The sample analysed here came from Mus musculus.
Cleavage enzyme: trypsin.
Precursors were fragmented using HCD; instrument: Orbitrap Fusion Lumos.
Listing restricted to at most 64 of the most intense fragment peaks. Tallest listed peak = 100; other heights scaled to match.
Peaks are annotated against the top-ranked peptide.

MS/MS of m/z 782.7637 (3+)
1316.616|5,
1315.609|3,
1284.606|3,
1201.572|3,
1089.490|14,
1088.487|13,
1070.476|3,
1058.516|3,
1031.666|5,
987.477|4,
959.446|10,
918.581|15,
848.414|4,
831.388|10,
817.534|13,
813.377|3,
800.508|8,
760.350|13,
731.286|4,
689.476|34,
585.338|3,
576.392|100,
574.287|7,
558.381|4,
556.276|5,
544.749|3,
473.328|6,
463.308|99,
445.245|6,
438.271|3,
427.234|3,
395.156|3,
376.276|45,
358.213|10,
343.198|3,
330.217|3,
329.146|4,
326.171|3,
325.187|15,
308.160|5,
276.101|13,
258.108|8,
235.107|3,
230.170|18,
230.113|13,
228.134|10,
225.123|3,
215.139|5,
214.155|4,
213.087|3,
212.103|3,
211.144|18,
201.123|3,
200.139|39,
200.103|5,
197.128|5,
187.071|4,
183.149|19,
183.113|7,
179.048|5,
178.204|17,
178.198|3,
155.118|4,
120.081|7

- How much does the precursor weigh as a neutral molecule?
  2345.269 Da, which is the difference m/z − 1.00728 multiplied by 3.

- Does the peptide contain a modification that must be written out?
  Affirmative: a TMT 6/10/11-plex tag on K19.

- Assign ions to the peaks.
  120.081 → imm(F)
183.113 → internal LS-H2O
183.149 → internal LP-CO
187.071 → internal EG
197.128 → internal LT-H2O
200.103 → internal AQ
200.139 → a2+
201.123 → internal LS
211.144 → internal LP
212.103 → internal TQ-H2O
215.139 → internal LT
228.134 → b2+
230.113 → internal TQ
230.170 → intact tag
235.107 → internal FS
258.108 → internal QE
308.160 → b3-NH3+
325.187 → b3+
329.146 → internal EAQ
343.198 → internal LTQ
358.213 → internal PLF
376.276 → y1+
438.271 → b4+
445.245 → internal PLFS
463.308 → y2+
558.381 → y3-H2O+
574.287 → internal PLFSE
576.392 → y3+
585.338 → b5+
689.476 → y4+
800.508 → y5-NH3+
817.534 → y5+
918.581 → y6+
987.477 → b9+
1031.666 → y7+
1058.516 → b10+
1315.609 → b12+
1316.616 → b12+ isotope

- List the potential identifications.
  1. NLPLFSEGEAQELTQILSK(tmt) (99%)